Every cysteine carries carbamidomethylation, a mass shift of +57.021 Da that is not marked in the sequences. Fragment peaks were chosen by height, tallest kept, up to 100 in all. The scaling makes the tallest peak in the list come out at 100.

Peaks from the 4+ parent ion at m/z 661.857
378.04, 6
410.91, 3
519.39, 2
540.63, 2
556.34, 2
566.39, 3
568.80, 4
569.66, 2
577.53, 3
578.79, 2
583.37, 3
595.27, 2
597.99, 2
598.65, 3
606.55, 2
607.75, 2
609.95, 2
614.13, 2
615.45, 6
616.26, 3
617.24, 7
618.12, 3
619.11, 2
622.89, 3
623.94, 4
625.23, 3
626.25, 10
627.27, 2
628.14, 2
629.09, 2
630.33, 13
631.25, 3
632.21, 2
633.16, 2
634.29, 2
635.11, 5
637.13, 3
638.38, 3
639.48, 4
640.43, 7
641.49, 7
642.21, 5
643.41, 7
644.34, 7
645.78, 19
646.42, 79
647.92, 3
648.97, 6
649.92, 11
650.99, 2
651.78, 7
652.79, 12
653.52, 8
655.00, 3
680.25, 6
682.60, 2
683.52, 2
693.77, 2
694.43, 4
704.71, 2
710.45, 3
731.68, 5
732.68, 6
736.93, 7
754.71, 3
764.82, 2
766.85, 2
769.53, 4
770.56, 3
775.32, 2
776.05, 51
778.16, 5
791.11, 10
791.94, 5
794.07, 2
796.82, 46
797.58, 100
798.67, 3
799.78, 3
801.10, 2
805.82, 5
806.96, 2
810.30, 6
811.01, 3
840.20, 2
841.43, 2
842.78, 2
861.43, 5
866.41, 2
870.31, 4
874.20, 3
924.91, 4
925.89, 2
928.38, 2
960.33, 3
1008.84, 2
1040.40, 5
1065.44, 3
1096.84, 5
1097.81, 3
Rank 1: AGKPVICATQM(+15.99)LESM(+15.99)IKKPRPTR - 0.85
Formula: C112H198N34O33S3; Intensity explained: 25%; Bonds covered: 4 of 22; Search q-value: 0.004; From protein: Pyruvate kinase PKM (Pkm, P52480); Residues: 320-342; Protein's organism: Mus musculus; Precursor neutral mass: 2643.399 Da; Order not shown by the fragments: A1-K3, P4-I6, C7-A8, T9-K18, P19-R23
Fragment matches: [(626.25, "y5"), (796.82, "y20 3+"), (566.39, "b6"), (797.58, "b8 +CA"), (627.27, "y5 isotope"), (798.67, "b8 isotope")]

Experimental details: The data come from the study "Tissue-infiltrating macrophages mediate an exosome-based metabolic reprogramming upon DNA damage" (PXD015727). Taxonomy: Mus musculus. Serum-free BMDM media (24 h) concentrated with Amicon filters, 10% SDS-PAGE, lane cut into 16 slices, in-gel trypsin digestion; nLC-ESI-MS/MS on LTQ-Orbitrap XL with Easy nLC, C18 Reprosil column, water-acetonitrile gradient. Recorded for this sample: run type: fraction series; material: bone marrow-derived macrophage conditioned medium; medium: serum-free medium; time: 24 hours culture; extract: SDS-PAGE gel slices, in-gel trypsin digest. The peptides come from proteins digested with trypsin. Fragment masses are of low resolution, good to about 0.5 m/z.